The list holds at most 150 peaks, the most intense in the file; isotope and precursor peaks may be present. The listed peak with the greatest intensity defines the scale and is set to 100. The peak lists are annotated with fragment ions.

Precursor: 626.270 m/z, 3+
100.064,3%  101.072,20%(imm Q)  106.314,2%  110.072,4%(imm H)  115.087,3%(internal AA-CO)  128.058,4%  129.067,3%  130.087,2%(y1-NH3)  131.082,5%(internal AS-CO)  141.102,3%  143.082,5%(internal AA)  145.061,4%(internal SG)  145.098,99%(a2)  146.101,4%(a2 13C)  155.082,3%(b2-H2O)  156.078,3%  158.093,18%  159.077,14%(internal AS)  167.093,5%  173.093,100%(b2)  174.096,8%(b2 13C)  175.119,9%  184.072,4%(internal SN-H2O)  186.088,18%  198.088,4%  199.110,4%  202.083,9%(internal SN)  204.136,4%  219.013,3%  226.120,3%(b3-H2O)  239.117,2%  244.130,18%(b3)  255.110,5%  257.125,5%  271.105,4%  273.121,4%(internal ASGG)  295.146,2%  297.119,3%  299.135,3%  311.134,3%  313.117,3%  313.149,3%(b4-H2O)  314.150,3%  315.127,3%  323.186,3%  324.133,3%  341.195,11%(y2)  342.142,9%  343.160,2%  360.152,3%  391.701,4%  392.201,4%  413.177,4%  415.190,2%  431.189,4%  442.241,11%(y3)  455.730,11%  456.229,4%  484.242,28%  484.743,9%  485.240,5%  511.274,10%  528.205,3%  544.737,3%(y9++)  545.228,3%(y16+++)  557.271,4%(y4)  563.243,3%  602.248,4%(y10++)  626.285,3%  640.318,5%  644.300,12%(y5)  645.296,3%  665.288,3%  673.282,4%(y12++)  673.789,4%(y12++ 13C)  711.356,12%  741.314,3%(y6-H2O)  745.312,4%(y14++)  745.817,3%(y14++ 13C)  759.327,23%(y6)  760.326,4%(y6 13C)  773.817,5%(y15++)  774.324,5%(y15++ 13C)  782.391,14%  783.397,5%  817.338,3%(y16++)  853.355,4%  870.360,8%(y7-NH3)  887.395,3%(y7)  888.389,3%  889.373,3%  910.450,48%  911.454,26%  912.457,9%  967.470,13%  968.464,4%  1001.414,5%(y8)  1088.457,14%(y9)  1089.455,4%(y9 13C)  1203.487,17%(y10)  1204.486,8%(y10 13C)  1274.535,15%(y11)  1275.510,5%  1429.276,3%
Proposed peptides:
1) TAASGGSAADSNQDSDTH(cam)K - 0.70

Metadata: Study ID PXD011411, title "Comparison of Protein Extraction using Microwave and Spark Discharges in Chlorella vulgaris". The sample was sourced from Chlorella vulgaris. Sample details: material: whole cells; treatment: spark discharge; extract: pellet; time: directly processed. Cleaved with trypsin. Data were collected with HCD fragmentation on Q Exactive.